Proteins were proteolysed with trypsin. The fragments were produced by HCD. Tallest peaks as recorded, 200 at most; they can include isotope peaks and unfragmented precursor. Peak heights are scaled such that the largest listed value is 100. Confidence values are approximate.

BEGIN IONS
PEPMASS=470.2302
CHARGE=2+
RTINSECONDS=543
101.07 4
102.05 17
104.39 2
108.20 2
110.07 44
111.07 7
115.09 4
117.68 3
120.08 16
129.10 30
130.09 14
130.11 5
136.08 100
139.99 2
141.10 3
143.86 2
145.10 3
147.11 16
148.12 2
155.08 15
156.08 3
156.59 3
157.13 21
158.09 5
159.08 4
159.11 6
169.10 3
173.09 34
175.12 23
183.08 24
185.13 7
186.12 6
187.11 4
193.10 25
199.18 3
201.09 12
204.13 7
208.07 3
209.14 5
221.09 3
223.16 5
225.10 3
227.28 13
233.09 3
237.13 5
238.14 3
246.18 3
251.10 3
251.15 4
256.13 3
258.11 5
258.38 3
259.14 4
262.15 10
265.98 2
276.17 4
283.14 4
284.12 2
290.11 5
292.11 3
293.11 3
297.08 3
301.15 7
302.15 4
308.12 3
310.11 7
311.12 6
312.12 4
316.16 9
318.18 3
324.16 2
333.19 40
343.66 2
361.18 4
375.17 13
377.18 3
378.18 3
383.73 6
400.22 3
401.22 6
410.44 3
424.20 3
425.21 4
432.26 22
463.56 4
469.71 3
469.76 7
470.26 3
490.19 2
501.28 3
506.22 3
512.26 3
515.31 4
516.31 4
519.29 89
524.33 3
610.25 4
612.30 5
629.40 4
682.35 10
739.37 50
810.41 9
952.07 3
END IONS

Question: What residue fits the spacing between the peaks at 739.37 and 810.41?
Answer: That is a gap of 71.04, so it matches alanine (A) (residue mass 71.04).

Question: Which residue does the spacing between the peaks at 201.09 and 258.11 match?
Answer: Observed difference: 57.02. Matching residue: glycine (G). Residue mass: 57.02.

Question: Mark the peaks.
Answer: y(1) 175.12, y(2) 276.17, y(3) 333.19, y(4) 432.26, y(5) 519.29, y(6) 682.35, y(7) 739.37, y(8) 810.41, b(2) 201.09, b(3) 258.11, y(1)-NH3 158.09, y(2)-NH3 259.14, y(3)-NH3 316.16, y(5)-H2O 501.28, y(7)-H2O 2+ 361.18, b(2)-H2O 183.08, b(5)-H2O 490.19, a(1) 102.05, a(2) 173.09, internal-GT 159.08, internal-SV-CO 159.11, internal-SV-H2O 169.10, internal-SV 187.11, internal-GY-CO 193.10, internal-GY 221.09, internal-YS-H2O 233.09, internal-YS 251.10, internal-GYS-H2O 290.11, internal-GYS 308.12, immonium Y 136.08

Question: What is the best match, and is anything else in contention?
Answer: EAGYSVGTR
Match confidence: 99%
Other possibilities: nothing close

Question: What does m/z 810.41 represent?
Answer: At m/z 810.41 the ion is y(8), which denotes the last 8 residues (AGYSVGTR), charge 1+.

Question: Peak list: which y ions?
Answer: y1, y2, y3, y4, y5, y6, y7 and y8.

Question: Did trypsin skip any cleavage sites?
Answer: None.

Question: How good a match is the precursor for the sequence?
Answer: The calculated m/z equals 470.2302; accordingly, the error equals +0.1 ppm.